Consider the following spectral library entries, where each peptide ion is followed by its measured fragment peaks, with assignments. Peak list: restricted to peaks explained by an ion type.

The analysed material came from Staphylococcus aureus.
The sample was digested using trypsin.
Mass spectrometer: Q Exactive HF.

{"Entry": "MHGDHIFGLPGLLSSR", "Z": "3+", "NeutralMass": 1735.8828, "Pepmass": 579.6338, "m_z": [120.081, 155.082, 173.129, 175.119, 183.149, 201.123, 211.144, 268.165, 269.107, 289.611, 296.197, 310.114, 314.207, 349.183, 365.216, 441.160, 447.173, 462.267, 575.352, 632.373, 663.303, 691.297, 729.425, 895.389, 899.532, 1046.598], "relInt": [36, 24, 37, 18, 13, 32, 19, 25, 17, 11, 21, 20, 13, 19, 18, 25, 11, 26, 15, 56, 12, 15, 100, 16, 16, 18], "annotation": ["immonium F", "int(PG)", "int(LS-CO)", "y1", "int(LP-CO)", "int(LS)", "int(LP)", "int(GLP)", "b2", "b5++", "int(LLS-H2O)", "int(HGD)", "int(LLS)", "y3", "y7++", "b4", "int(HGDH)", "y4", "y5", "y6", "a6", "b6", "y7", "b8", "y9", "y10"]}
Match probability: 99%

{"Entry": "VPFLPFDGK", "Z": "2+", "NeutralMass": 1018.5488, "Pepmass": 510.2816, "m_z": [72.081, 84.081, 86.097, 120.081, 129.102, 130.086, 147.113, 169.134, 197.129, 204.134, 217.134, 235.108, 245.129, 263.102, 319.161, 358.213, 360.155, 466.228, 545.270, 563.282, 676.367, 823.434], "relInt": [100, 21, 74, 43, 22, 9, 13, 20, 14, 25, 59, 20, 57, 7, 23, 9, 19, 10, 9, 66, 16, 7], "annotation": ["immonium V", "immonium K-NH3", "immonium L/I", "immonium F", "y1-H2O", "y1-NH3", "y1", "a2", "b2", "y2", "int(PF-CO)", "int(FD-CO)", "int(PF)", "int(FD)", "y3", "int(PFL)", "int(PFD)", "y4", "y5-H2O", "y5", "y6", "y7"]}
Match probability: 99%

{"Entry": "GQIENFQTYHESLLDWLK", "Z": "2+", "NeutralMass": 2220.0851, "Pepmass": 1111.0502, "m_z": [159.092, 169.061, 186.088, 260.197, 299.172, 415.199, 446.277, 561.304, 674.389, 874.504, 1003.545, 1140.609, 1404.719, 1775.835, 1776.832], "relInt": [40, 33, 100, 24, 20, 14, 28, 24, 14, 20, 15, 21, 18, 13, 15], "annotation": ["immonium W", "b2-NH3", "b2", "y2", "b3", "int(LDW)", "y3", "y4", "y5", "y7", "y8", "y9", "y11", "b15", "b15 13C"]}
Match probability: 99%

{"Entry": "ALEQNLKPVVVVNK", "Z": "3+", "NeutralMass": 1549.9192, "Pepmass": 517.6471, "m_z": [129.102, 130.086, 147.113, 157.134, 185.129, 244.129, 261.156, 296.197, 354.141, 360.224, 372.151, 395.265, 424.291, 459.293, 494.335, 555.351, 558.361, 754.482, 882.578], "relInt": [91, 18, 35, 100, 22, 15, 43, 34, 33, 21, 11, 30, 8, 15, 8, 10, 9, 26, 7], "annotation": ["y1-H2O", "y1-NH3", "y1", "a2", "b2", "y2-NH3", "y2", "int(PVV)", "int(EQN-H2O)", "y3", "int(EQN)", "int(PVVV)", "int(KPVV)", "y4", "int(PVVVV)", "y10++", "y5", "y7", "y8"]}
Match probability: 99%

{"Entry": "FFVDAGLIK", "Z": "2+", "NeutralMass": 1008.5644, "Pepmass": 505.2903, "m_z": [72.081, 84.081, 86.097, 120.081, 129.103, 130.087, 143.118, 147.113, 171.113, 215.103, 242.150, 244.093, 260.197, 267.149, 295.144, 343.162, 357.177, 430.303, 501.340, 616.367, 715.435], "relInt": [6, 4, 21, 100, 4, 3, 2, 6, 2, 2, 5, 7, 8, 22, 3, 4, 9, 2, 6, 5, 5], "annotation": ["immonium V", "immonium K-NH3", "immonium L/I", "immonium F", "y1-H2O", "y1-NH3", "int(GL-CO)", "y1", "int(GL)", "int(VD)", "int(AGL)", "int(DAG)", "y2", "a2", "b2", "int(VDAG)", "int(DAGL)", "y4", "y5", "y6", "y7"]}
Match probability: 99%

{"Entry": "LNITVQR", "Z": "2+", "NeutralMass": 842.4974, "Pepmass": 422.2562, "m_z": [72.081, 86.097, 101.071, 175.119, 200.140, 211.108, 228.134, 286.151, 303.178, 402.246, 503.294, 616.378], "relInt": [100, 63, 2, 8, 5, 4, 11, 3, 2, 5, 7, 4], "annotation": ["immonium V", "immonium L/I", "immonium Q", "y1", "a2", "b2-NH3", "b2", "y2-NH3", "y2", "y3", "y4", "y5"]}
Match probability: 98%